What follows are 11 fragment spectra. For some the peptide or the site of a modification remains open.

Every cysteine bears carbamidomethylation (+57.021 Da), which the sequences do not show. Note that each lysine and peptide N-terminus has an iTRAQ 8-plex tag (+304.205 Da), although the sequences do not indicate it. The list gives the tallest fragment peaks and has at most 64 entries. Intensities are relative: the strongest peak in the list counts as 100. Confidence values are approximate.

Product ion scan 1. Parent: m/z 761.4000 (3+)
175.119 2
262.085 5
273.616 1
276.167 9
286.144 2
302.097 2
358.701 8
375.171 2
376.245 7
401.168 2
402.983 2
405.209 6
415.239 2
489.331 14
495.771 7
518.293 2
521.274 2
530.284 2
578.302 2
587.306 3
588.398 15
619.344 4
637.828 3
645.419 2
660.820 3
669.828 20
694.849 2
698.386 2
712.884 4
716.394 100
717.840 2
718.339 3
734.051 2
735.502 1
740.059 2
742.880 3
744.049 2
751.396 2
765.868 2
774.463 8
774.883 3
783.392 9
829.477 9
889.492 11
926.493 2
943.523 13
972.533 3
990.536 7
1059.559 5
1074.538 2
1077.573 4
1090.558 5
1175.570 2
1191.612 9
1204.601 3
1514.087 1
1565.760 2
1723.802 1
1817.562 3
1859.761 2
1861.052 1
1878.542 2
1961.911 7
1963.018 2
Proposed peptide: AIVGEDTSNM(+15.99)NLPTLETR picked at isotope +1 (confidence 0.90)
Intensity explained: 72%
Assignments: 175.119 -> y1 | 262.085 -> int. NM(+15.99) | 276.167 -> y2 | 286.144 -> int. VGE | 302.097 -> int. GED | 358.701 -> y6++ | 375.171 -> int. M(+15.99)NL | 376.245 -> b1 | 401.168 -> int. VGED | 405.209 -> y3 | 415.239 -> y7++ | 489.331 -> b2 | 518.293 -> y4 | 588.398 -> b3 | 619.344 -> y5 | 645.419 -> b4 | 698.386 -> y6-H2O | 716.394 -> y6 | 774.463 -> b5 | 829.477 -> y7 | 889.492 -> b6 | 926.493 -> y8-NH3 | 943.523 -> y8 | 972.533 -> b7-H2O | 990.536 -> b7 | 1059.559 -> b8-H2O | 1077.573 -> b8 | 1090.558 -> y9 | 1191.612 -> b9 | 1204.601 -> y10 | 1565.760 -> b12

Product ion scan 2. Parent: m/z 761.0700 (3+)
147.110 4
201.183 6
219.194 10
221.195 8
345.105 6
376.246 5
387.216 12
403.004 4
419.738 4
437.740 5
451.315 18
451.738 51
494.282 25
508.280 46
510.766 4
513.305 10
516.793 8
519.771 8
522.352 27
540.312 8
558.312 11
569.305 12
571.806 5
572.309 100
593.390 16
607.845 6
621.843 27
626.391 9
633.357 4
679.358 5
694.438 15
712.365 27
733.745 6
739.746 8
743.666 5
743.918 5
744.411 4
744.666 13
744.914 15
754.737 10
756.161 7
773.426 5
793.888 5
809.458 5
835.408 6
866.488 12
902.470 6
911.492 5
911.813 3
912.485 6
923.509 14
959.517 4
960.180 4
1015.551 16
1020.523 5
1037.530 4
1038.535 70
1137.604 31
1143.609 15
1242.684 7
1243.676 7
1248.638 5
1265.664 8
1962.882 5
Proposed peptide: not identified

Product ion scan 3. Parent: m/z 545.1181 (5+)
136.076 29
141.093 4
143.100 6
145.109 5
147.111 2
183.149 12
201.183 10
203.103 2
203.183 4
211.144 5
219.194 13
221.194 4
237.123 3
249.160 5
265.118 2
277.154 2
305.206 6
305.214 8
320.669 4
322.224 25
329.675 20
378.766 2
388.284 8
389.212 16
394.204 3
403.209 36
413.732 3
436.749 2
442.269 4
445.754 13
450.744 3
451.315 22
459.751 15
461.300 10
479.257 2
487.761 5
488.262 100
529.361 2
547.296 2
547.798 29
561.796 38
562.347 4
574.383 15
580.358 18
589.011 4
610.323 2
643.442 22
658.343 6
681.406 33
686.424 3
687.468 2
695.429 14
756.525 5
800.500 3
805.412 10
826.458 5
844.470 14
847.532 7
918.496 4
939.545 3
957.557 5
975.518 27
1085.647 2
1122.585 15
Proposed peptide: HSEFIGFPIKLYTEK (confidence 0.99)
Intensity explained: 72%
Assignments: 136.076 -> immonium Y | 183.149 -> int. PI-CO | 211.144 -> int. PI | 237.123 -> int. YT-CO | 249.160 -> int. LY-CO | 265.118 -> int. YT | 277.154 -> int. LY | 305.214 -> tag ion | 320.669 -> b3-H2O++ | 329.675 -> b3++ | 394.204 -> b4-H2O++ | 403.209 -> b4++ | 413.732 -> y4-H2O++ | 442.269 -> b1 | 450.744 -> b5-H2O++ | 451.315 -> y1 | 459.751 -> b5++ | 479.257 -> b6-H2O++ | 488.262 -> b6++ | 561.796 -> b7++ | 562.347 -> y2-H2O | 580.358 -> y2 | 589.011 -> b10+++ | 610.323 -> b8++ | 643.442 -> int. PIK | 658.343 -> b3 | 681.406 -> y3 | 686.424 -> y6-H2O++ | 695.429 -> y6++ | 756.525 -> int. PIKL | 800.500 -> y8++ | 805.412 -> b4 | 826.458 -> y4-H2O | 844.470 -> y4 | 918.496 -> b5 | 957.557 -> y5 | 975.518 -> b6 | 1122.585 -> b7

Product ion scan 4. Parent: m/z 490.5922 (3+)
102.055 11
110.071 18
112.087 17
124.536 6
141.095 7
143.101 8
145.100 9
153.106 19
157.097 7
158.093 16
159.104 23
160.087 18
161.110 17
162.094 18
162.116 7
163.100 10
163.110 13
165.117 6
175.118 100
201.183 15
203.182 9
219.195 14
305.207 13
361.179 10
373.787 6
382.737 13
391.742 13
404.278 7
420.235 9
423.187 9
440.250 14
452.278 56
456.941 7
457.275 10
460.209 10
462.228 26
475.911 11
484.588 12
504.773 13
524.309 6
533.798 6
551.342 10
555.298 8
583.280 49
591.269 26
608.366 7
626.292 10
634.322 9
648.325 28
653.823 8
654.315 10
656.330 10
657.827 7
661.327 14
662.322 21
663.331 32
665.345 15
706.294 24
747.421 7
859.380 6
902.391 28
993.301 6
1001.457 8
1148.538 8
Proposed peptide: FVGRDETGER (confidence 0.99)
Intensity explained: 48%
Assignments: 102.055 -> immonium E | 112.087 -> immonium R-NH3 | 157.097 -> int. VG | 158.093 -> y1-NH3 | 175.118 -> y1 | 305.207 -> tag ion | 361.179 -> y3 | 382.737 -> b4++ | 423.187 -> y7-NH3++ | 440.250 -> b5++ | 452.278 -> b1 | 460.209 -> y8++ | 462.228 -> y4 | 484.588 -> p-H2O+++ | 504.773 -> b6++ | 551.342 -> b2 | 555.298 -> b7++ | 591.269 -> y5 | 608.366 -> b3 | 648.325 -> b9++ | 706.294 -> y6 | 902.391 -> y8-NH3 | 1001.457 -> y9-NH3

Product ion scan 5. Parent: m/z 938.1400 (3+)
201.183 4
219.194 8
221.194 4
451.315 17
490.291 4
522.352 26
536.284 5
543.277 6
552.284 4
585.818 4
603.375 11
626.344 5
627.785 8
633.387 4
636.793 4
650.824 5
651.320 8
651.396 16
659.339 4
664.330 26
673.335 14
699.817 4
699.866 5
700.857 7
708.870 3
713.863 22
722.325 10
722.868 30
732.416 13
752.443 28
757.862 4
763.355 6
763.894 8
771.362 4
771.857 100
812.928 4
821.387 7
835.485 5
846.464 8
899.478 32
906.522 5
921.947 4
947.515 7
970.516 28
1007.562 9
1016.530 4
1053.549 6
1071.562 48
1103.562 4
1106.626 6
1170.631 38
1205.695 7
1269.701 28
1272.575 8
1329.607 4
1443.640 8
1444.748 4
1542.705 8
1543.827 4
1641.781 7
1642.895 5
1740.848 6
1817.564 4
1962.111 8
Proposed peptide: unidentified

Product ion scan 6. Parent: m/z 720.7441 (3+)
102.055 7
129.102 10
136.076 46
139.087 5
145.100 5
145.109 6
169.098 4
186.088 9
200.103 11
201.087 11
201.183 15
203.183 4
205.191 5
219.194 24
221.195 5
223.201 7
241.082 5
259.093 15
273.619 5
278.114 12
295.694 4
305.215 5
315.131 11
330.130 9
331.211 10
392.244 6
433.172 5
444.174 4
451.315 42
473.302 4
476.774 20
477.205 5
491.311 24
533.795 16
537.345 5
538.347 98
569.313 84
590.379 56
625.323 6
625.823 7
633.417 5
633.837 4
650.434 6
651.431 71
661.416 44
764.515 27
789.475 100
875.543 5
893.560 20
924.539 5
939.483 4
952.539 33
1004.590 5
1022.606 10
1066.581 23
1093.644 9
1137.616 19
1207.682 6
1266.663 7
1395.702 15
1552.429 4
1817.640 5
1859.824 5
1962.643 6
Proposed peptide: SVVAQYNAEELLSK picked at isotope +1 (confidence 0.99)
Intensity explained: 73%
Assignments: 102.055 -> immonium E | 136.076 -> immonium Y | 186.088 -> int. NA | 200.103 -> int. AQ | 201.087 -> int. AE | 241.082 -> int. EE-H2O | 259.093 -> int. EE | 278.114 -> int. YN | 305.215 -> tag ion | 315.131 -> int. NAE | 330.130 -> int. AEE | 392.244 -> b1 | 444.174 -> int. NAEE | 451.315 -> y1 | 473.302 -> b2-H2O | 477.205 -> int. AQYN | 491.311 -> b2 | 538.347 -> y2 | 590.379 -> b3 | 633.417 -> y3-H2O | 651.431 -> y3 | 661.416 -> b4 | 764.515 -> y4 | 789.475 -> b5 | 875.543 -> y5-H2O | 893.560 -> y5 | 924.539 -> a6 | 952.539 -> b6 | 1004.590 -> y6-H2O | 1022.606 -> y6 | 1066.581 -> b7 | 1093.644 -> y7 | 1137.616 -> b8 | 1207.682 -> y8 | 1266.663 -> b9 | 1395.702 -> b10

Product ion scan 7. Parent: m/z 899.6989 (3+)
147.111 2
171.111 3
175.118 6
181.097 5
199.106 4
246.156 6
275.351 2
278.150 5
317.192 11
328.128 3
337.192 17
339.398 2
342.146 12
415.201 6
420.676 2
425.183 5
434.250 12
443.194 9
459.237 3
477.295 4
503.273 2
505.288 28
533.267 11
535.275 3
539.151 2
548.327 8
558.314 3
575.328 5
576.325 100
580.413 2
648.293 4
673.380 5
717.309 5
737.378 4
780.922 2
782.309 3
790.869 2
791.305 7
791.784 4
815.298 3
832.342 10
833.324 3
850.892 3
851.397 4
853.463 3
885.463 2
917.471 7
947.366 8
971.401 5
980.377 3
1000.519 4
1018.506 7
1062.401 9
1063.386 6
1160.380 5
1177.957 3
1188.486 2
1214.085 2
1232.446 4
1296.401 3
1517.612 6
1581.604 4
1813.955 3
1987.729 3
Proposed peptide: Q(+0.98)AAPP(+15.99)MTPTSSM(+15.99)DDDS(+79.97)DSEAAR (confidence 0.90)
Intensity explained: 70%
Assignments: 171.111 -> int. TP-CO | 175.118 -> y1 | 181.097 -> int. TP-H2O | 199.106 -> int. TP | 246.156 -> y2 | 317.192 -> y3 | 342.146 -> int. PP(+15.99)M | 434.250 -> b1 | 443.194 -> int. PP(+15.99)MT | 477.295 -> a2 | 505.288 -> b2 | 533.267 -> y5 | 548.327 -> a3 | 558.314 -> b3-H2O | 576.325 -> b3 | 648.293 -> y6 | 673.380 -> b4 | 717.309 -> y7-H3PO4 | 791.305 -> y15-H3PO4++ | 791.784 -> y14++ | 815.298 -> y7 | 832.342 -> y8-H3PO4 | 917.471 -> b6 | 947.366 -> y9-H3PO4 | 1000.519 -> b7-H2O | 1018.506 -> b7 | 1062.401 -> y10-H3PO4 | 1160.380 -> y10 | 1581.604 -> y15-H3PO4

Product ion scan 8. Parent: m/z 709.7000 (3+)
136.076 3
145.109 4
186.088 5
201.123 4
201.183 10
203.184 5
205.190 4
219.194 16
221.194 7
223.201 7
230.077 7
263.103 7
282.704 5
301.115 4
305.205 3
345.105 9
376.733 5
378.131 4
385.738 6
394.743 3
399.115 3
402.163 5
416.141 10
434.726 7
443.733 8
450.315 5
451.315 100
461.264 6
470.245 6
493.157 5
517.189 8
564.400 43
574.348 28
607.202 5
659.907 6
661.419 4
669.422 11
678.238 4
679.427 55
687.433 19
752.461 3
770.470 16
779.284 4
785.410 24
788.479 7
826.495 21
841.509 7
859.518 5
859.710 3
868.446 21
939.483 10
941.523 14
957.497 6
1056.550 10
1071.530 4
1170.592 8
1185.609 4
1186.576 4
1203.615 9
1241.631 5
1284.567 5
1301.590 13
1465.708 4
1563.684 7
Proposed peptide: S(+79.97)SILTANDDFDIK (confidence 0.90) / SS(+79.97)ILTANDDFDIK (confidence 0.10)
The site of the modification is ambiguous.
Intensity explained: 73%
Assignments (first sequence): 186.088 -> int. AN | 201.123 -> int. SI | 230.077 -> int. ND | 263.103 -> int. DF | 282.704 -> y2++ | 301.115 -> int. AND | 345.105 -> int. NDD | 378.131 -> int. DDF | 402.163 -> int. TAND | 416.141 -> int. ANDD | 451.315 -> y1 | 461.264 -> b2-H3PO4 | 493.157 -> int. DDFD | 564.400 -> y2 | 574.348 -> b3-H3PO4 | 661.419 -> y3-H2O | 679.427 -> y3 | 687.433 -> b4-H3PO4 | 785.410 -> b4 | 788.479 -> b5-H3PO4 | 826.495 -> y4 | 859.518 -> b6-H3PO4 | 868.446 -> b5-H2O | 939.483 -> b6-H2O | 941.523 -> y5 | 957.497 -> b6 | 1056.550 -> y6 | 1071.530 -> b7 | 1170.592 -> y7 | 1203.615 -> b9-H3PO4 | 1241.631 -> y8 | 1284.567 -> b9-NH3 | 1301.590 -> b9 | 1465.708 -> b11-H3PO4 | 1563.684 -> b11

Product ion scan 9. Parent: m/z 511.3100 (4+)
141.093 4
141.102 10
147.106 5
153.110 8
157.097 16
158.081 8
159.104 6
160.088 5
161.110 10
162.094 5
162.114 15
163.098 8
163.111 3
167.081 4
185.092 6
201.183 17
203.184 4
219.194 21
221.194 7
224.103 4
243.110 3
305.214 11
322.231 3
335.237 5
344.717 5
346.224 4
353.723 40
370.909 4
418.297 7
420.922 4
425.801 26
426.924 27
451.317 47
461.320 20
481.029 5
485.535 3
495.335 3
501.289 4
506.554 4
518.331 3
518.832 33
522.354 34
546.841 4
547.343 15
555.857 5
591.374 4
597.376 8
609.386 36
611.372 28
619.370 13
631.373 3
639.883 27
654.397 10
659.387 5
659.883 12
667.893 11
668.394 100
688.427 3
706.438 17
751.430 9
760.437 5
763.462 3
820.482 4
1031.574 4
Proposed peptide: LKADGQGGPSAK picked at isotope +1 (confidence 0.99)
Intensity explained: 69%
Assignments: 157.097 -> int. PS-CO | 167.081 -> int. PS-H2O | 185.092 -> int. PS | 243.110 -> int. GQG | 305.214 -> tag ion | 344.717 -> y4-H2O++ | 353.723 -> y4++ | 418.297 -> b1 | 425.801 -> b2++ | 451.317 -> y1 | 461.320 -> b3++ | 506.554 -> p-H2O++++ | 518.832 -> b4++ | 522.354 -> y2 | 547.343 -> b5++ | 591.374 -> y3-H2O | 609.386 -> y3 | 611.372 -> b6++ | 619.370 -> int. KAD | 631.373 -> b7-NH3++ | 639.883 -> b7++ | 659.387 -> b8-H2O++ | 659.883 -> b8-NH3++ | 668.394 -> b8++ | 688.427 -> y4-H2O | 706.438 -> y4 | 751.430 -> b10-H2O++ | 760.437 -> b10++ | 763.462 -> y5 | 820.482 -> y6

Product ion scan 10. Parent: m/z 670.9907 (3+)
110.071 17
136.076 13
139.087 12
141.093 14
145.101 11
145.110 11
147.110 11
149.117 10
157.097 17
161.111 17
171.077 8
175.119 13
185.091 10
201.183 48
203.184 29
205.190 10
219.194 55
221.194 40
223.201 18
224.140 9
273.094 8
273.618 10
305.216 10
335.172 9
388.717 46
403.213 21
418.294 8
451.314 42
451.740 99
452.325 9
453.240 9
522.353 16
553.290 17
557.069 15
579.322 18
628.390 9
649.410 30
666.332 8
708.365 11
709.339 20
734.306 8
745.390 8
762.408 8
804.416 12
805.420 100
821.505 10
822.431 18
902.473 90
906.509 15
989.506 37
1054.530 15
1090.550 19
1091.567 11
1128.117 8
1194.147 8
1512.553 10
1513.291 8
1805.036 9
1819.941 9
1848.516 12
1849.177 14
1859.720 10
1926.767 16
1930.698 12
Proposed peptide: no peptide assigned

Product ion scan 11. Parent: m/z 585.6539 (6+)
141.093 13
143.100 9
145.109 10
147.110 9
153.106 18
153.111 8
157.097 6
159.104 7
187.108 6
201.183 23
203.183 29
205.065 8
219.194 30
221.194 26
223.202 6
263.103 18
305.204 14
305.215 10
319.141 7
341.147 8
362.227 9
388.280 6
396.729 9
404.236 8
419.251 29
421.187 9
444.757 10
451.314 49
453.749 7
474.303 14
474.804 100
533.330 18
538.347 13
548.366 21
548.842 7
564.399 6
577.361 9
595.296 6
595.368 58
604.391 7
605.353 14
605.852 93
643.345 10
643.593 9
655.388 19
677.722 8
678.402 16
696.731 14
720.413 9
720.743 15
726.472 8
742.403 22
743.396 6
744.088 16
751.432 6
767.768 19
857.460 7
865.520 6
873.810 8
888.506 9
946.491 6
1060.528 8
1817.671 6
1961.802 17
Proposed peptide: GGPKFDVSSDKGAAAFNGFM(+15.99)GSK picked at isotope +1 (confidence 0.90) / GGPKFDVSSDKGAAAFN(+0.98)GFM(+15.99)GSK (confidence 0.10)
Either deamidation, or the instrument picked a heavier isotope.
Intensity explained: 59%
Assignments (first sequence): 187.108 -> int. VS | 205.065 -> int. M(+15.99)G | 263.103 -> int. FD | 305.215 -> tag ion | 319.141 -> int. FNG | 362.227 -> b1 | 419.251 -> b2 | 451.314 -> y1 | 474.804 -> b4++ | 538.347 -> y2 | 577.361 -> y3-H2O | 595.296 -> y8-H2O++ | 595.368 -> y3 | 605.353 -> int. DKG | 605.852 -> b6++ | 655.388 -> b7++ | 677.722 -> b11+++ | 678.402 -> y4-CH4SO | 696.731 -> b12+++ | 720.413 -> b13+++ | 720.743 -> b13+++ iso1 | 742.403 -> y4 | 743.396 -> y4 iso1 | 744.088 -> b14+++ | 767.768 -> b15+++ | 873.810 -> b18+++ | 946.491 -> y6 | 1060.528 -> y7

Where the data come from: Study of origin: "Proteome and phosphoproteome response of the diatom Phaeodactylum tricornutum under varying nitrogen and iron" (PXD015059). Sampled organism(s): Phaeodactylum tricornutum. The diatom Phaeodactylum tricornutum was grown under varying iron levels over a diel cycle, or under short-term nitrogen changes with different nitrogen sources. The proteome and phosphoproteome were profiled with iTRAQ labelling to find phosphorylation changes tied to nutrient status. Acquired on LTQ Orbitrap Velos.